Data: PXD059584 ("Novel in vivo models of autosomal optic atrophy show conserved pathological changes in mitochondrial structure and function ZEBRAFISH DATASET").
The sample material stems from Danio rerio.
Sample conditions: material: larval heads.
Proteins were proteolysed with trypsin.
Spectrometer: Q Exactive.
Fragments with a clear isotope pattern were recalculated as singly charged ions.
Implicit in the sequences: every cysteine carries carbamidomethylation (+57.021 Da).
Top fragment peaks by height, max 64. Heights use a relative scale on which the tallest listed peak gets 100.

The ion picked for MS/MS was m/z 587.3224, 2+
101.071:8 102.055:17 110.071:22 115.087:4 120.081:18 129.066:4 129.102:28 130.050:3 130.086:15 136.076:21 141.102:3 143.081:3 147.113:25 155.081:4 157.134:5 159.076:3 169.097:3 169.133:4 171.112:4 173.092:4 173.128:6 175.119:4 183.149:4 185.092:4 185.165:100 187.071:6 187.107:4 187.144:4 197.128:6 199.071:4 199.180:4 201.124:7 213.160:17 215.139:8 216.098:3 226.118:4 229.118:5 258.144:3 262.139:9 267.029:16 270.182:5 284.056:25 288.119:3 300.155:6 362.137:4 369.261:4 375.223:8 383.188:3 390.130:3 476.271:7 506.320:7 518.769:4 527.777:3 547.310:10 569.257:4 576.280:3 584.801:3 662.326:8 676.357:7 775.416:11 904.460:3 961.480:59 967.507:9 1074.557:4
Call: VIGEIDATLDK
Conf.: 0.99
Close rivals: nothing close
Calculated monoisotopic mass: 1172.6289 Da; Intensity explained: 61%; Bond coverage: 9 of 10; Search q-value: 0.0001; Organism: Danio rerio
Peak identities:
147.113 → y1 +K
262.139 → y2 +D
375.223 → y3 +L
476.271 → y4 +T
547.310 → y5 +A
775.416 → y7 +ID
904.460 → y8 +E
961.480 → y9 +G
1074.557 → y10 +I
213.160 → b2 +VI
270.182 → b3 +G
129.102 → y1-H2O
130.086 → y1-NH3
185.165 → a2
155.081 → internal-AT-H2O
159.076 → internal-GE-CO
171.112 → internal-IG
173.092 → internal-AT
187.071 → internal-GE
187.144 → internal-TL-CO
197.128 → internal-TL-H2O
201.124 → internal-ID-CO
215.139 → internal-TL
229.118 → internal-ID
288.119 → internal-DAT
300.155 → internal-IGE
102.055 → imm. E